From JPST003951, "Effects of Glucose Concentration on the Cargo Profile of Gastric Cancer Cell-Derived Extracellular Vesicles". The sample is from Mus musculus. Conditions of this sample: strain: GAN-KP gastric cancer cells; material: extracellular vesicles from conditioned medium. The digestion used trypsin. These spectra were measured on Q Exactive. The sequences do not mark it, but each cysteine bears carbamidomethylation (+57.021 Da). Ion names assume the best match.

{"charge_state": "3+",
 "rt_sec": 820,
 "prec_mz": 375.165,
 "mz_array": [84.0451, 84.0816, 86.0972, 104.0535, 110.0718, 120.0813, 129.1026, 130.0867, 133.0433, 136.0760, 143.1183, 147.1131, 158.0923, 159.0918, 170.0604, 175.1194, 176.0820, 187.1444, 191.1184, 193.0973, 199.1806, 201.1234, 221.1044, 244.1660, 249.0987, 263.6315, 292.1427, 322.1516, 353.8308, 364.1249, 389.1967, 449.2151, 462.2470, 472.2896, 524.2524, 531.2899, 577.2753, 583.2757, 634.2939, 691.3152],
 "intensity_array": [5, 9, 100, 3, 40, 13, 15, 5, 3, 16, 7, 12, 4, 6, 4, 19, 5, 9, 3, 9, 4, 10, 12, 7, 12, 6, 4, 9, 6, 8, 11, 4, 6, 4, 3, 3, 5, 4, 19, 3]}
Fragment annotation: 175.1194 -> y1 | 322.1516 -> y2 | 249.0987 -> b2 | 364.1249 -> b3 | 158.0923 -> y1-NH3 | 389.1967 -> y3-CH4SO | 583.2757 -> y5-CH4SO | 84.0451 -> a1 | 221.1044 -> a2 | 353.8308 -> prec-CH4SO+++ | 86.0972 -> immonium L/I | 104.0535 -> immonium M | 110.0718 -> immonium H
Candidate peptides:
- [-17.0265]-QHDLGHMM[+15.9949]R (0.75)
- [-17.0265]-QHDLGHM[+15.9949]MR (0.20)
The fragments leave the site open.
Protein match: Fibronectin (Fn1, P11276); Position in protein: 487-495; Protein's organism: Mus musculus; Measured neutral mass: 1122.473 Da